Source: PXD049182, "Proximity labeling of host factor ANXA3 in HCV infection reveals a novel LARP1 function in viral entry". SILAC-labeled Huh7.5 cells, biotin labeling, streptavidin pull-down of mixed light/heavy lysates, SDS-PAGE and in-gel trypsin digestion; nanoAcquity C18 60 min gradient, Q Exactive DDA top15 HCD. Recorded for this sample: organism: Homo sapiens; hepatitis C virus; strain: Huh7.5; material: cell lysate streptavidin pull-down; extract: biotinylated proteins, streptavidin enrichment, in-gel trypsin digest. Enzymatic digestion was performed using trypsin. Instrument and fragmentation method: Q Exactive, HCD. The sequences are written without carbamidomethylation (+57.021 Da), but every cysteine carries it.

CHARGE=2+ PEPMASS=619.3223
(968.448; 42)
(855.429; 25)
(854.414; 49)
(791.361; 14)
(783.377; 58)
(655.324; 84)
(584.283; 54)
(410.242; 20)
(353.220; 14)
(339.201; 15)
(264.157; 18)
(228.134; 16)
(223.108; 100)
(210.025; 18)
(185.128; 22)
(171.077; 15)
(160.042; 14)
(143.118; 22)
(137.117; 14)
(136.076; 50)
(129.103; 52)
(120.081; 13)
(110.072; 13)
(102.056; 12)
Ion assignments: 185.128 [y1]; 353.220 [y3]; 584.283 [y5]; 655.324 [y6]; 783.377 [y7]; 854.414 [y8]; 968.448 [y9]; 129.103 [a2]; 228.134 [internal LN]
Rank 1: VGLNAQAACAPR[Label:13C(6)15N(4)], 99%
Formula: C44[13C]6H86N14[15N]4O16S
Calculated monoisotopic mass: 1236.6273 Da
Explained intensity: 52%
Bond coverage: 7 of 11
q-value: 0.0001
Protein: Nestin (NES, P48681)
Location: 149-160
Residues whose order the peaks leave open: V1-L3, A8-C9, A10-P11